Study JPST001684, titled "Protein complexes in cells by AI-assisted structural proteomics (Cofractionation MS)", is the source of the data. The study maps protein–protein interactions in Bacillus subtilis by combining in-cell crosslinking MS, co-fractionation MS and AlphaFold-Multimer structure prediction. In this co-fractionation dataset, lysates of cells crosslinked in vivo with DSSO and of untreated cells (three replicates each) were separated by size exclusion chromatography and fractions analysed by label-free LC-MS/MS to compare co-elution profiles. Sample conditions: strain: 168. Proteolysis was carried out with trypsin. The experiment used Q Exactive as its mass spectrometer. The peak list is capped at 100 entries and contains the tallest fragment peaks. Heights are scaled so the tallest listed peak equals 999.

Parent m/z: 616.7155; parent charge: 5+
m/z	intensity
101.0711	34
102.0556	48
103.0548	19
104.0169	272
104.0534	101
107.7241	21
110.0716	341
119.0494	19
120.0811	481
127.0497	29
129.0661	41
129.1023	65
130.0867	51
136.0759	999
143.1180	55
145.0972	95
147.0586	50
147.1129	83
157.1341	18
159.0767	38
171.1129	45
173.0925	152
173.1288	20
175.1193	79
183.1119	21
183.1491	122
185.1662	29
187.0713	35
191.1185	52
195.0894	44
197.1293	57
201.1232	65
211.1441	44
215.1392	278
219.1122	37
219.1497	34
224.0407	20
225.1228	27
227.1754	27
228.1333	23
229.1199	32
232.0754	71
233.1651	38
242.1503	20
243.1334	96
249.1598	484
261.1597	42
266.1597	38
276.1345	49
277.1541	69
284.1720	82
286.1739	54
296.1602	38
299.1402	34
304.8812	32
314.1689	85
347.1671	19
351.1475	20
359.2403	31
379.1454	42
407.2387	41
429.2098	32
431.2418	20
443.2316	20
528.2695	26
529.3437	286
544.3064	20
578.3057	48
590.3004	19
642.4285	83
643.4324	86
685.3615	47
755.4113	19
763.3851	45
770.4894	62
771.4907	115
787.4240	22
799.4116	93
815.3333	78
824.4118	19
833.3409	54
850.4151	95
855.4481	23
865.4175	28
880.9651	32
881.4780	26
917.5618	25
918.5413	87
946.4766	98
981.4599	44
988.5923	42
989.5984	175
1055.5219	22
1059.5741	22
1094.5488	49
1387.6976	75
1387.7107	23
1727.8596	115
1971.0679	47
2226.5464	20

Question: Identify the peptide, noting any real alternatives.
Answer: LYYETHGSGTPILFIHGVLMSGQFFHK
Conf.: 99%

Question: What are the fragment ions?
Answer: 136.0759 -> immonium Y; 249.1598 -> a2; 120.0811 -> immonium F; 110.0716 -> immonium H; 183.1491 -> int PI-CO; 104.0534 -> immonium M; 850.4151 -> y7; 147.1129 -> y1; 284.1720 -> y2; 1387.6976 -> y12; 277.1541 -> b2; 129.1023 -> y1-H2O; 130.0867 -> y1-NH3; 276.1345 -> int QF; 1094.5488 -> y9; 102.0556 -> immonium E; 578.3057 -> y4; 1971.0679 -> y17; 763.3851 -> y6; 195.0894 -> int HG; 981.4599 -> y8; 211.1441 -> int PI; 261.1597 -> int LF; 407.2387 -> int IHGV; 159.0767 -> int GT; 266.1597 -> y2-H2O; 233.1651 -> int LF-CO; 101.0711 -> immonium Q; 880.9651 -> y15 2+; 227.1754 -> int IL; 431.2418 -> y3; 824.4118 -> y14 2+

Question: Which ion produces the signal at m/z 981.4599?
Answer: That peak, m/z 981.4599, is y8: the last 8 residues (MSGQFFHK), charge 1+.